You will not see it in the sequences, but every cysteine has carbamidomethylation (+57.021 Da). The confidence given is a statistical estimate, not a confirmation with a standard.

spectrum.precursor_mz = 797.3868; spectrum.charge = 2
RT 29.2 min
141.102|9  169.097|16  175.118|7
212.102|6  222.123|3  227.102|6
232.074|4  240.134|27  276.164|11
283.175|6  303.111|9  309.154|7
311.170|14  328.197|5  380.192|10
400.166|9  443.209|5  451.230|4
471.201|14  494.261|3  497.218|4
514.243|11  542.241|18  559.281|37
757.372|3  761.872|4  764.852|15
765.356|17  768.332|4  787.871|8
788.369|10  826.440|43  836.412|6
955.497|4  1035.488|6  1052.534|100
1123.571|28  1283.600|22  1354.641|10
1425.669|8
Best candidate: APAACAPEPGIPGETR (confidence 0.99)
Modifications: only the fixed ones
Calculated mass: 1592.7617 Da
Error: -1.7 ppm
Matched intensity: 82%
Order not fixed by the main ion series: P7-E8, P9-I11, P12-E14
Peak assignments: 141.102 is a2; 169.097 is b2; 175.118 is y1; 222.123 is b3-H2O; 227.102 is int(PE); 232.074 is int(AC); 240.134 is b3; 276.164 is y2; 283.175 is a4; 303.111 is int(AAC); 311.170 is b4; 400.166 is int(PAAC); 443.209 is a5; 471.201 is b5; 494.261 is int(PEPGI); 514.243 is a6; 542.241 is b6; 559.281 is y5; 761.872 is y15++; 768.332 is b8; 826.440 is y8; 1035.488 is b11; 1052.534 is y10; 1123.571 is y11; 1283.600 is y12; 1354.641 is y13; 1425.669 is y14

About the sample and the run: Sample conditions: run type: standard. MS/MS fragmentation: HCD. Source: synthetic peptides.